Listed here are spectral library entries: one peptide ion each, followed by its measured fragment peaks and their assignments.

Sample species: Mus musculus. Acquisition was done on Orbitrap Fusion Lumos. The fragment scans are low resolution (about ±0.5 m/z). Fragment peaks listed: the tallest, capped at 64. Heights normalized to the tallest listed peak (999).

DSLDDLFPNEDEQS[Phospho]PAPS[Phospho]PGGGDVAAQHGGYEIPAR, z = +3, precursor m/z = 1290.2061
(343.27 999) [y3]
(925.20 825)
(456.30 784) [y4]
(862.51 755) [y8]
(136.07 583) [imm(Y)]
(344.23 464)
(1198.70 426) [y11]
(175.08 413) [y1 or a2]
(298.17 401) [b3-H2O]
(1127.64 395) [y10]
(959.68 368) [y20-H3PO4++ or y19++]
(876.56 356) [y18++]
(999.60 356) [y9]
(925.92 335)
(585.29 321) [y5]
(863.45 310) [y8 isotope]
(431.13 273) [b4]
(500.41 268) [y9++]
(546.31 268) [b5]
(1269.68 267) [y12]
(648.30 263)
(705.36 263)
(1044.05 256) [y21++]
(316.18 256) [b3]
(326.25 251) [y3-NH3]
(384.21 217)
(366.20 216)
(950.40 212)
(311.96 211)
(528.24 211) [b5-H2O]
(1000.53 211) [y9 isotope]
(915.99 204)
(201.18 202)
(544.30 201)
(212.18 200)
(805.48 200) [y7]
(457.27 200) [y4 isotope]
(413.30 200) [b4-H2O]
(229.07 197)
(330.11 195)
(481.25 193)
(1270.66 192) [y12 isotope]
(782.32 183)
(428.09 178)
(341.12 173)
(614.32 171)
(1369.87 169)
(806.50 167)
(599.72 165)
(960.54 163)
(441.29 160)
(299.15 158)
(951.44 158)
(270.06 158)
(748.53 155) [y6]
(713.34 155)
(271.12 152)
(956.44 151)
(580.18 151)
(933.46 150)
(436.24 147)
(776.41 147)
(545.40 144)
(659.31 143) [b6]
Match confidence: firm, 99%

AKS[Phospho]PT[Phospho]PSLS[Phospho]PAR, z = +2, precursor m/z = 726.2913
(136.10 999)
(709.47 388) [y7-H3PO4]
(343.18 298) [y3]
(129.10 234)
(472.89 232)
(200.18 224) [b2]
(944.48 215)
(428.11 205)
(628.46 187)
(175.12 150) [y1]
(842.40 146)
(529.03 145)
(330.07 133)
(508.02 132)
(269.19 130) [b3-H3PO4]
(479.82 119)
(409.98 113)
(889.49 111)
(547.25 107) [b5-H3PO4]
(710.49 106) [y7-H3PO4 isotope]
(945.45 104)
(579.33 102)
(807.37 97) [y7]
(890.44 85)
(348.10 83)
(480.51 83)
(147.10 82)
(250.18 80)
(312.12 79)
(137.00 77)
(182.11 74) [b2-H2O]
(926.47 72)
(1024.40 67)
(987.52 67) [y9-H3PO4]
(685.27 65)
(130.10 64)
(580.06 61)
(445.40 61)
(471.37 59)
(355.33 59) [y7-H3PO4++]
(449.25 58)
(1056.42 57)
(226.07 57)
(251.17 56)
(525.27 56) [y5-H3PO4]
(548.35 56)
(396.93 56)
(815.39 55)
(907.55 55)
(843.51 54)
(677.15 52)
(367.15 51) [b3]
(958.55 50)
(399.88 50)
(244.16 49)
(306.08 49)
(183.11 48)
(446.24 46)
(167.07 46)
(412.18 46) [y4-H3PO4]
(820.42 45)
(260.19 45)
(225.11 45)
(509.02 45)
Match confidence: good, 95%